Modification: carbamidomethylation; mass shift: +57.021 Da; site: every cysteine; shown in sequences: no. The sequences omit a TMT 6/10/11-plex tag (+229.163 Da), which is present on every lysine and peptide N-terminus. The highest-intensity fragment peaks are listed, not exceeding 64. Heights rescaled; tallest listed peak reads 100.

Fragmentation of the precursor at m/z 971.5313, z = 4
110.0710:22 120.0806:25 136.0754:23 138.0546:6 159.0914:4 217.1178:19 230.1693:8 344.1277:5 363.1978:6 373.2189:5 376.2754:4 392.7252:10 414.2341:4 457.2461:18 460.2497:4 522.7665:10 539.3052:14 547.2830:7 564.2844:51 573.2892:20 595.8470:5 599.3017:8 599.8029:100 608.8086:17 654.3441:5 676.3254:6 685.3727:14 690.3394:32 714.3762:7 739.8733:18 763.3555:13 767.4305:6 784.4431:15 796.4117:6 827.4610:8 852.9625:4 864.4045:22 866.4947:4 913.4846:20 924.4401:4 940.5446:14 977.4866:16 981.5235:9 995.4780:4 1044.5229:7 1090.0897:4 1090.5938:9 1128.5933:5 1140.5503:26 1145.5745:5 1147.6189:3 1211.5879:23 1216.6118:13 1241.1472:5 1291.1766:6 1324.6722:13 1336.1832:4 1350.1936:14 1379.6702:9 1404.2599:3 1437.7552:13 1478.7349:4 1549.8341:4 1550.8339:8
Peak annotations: 363.20 (y(3) +STR) | 1090.09 (y(20)++) | 714.38 (b(4)) | 827.46 (b(5) +I) | 414.23 (b(5)++) | 940.54 (b(6) +I) | 539.31 (b(7)++ +H) | 595.85 (b(8)++ +L) | 852.96 (b(13)++) | 110.07 (Imm-H) | 120.08 (Imm-F) | 230.17 (intact tag) | 1090.59 (y(20)++ M+1)
Putative peptide: HAFEIIHLLTGENPLQVLVNAIINSGPREDSTR - 0.90
Mods: only the fixed ones; Error: +0.2 ppm; Explained intensity: 16%; Backbone bonds with an ion: 7 of 32; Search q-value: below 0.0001; Protein: Small ribosomal subunit protein uS7 (Rps5, P97461); Organism: Mus musculus; Precursor neutral mass: 3882.096 Da; Residues the ladder does not order: H1-E4, L9-N13, P14-D30, S31-R33

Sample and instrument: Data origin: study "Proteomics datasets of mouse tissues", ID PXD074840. organism=Mus musculus. Conditions of this sample: strain: C57BL/6N; sex: male and female mixed in TMT set. The proteins had been digested by trypsin. Mass spectrometer Orbitrap Exploris 240, fragmentation HCD.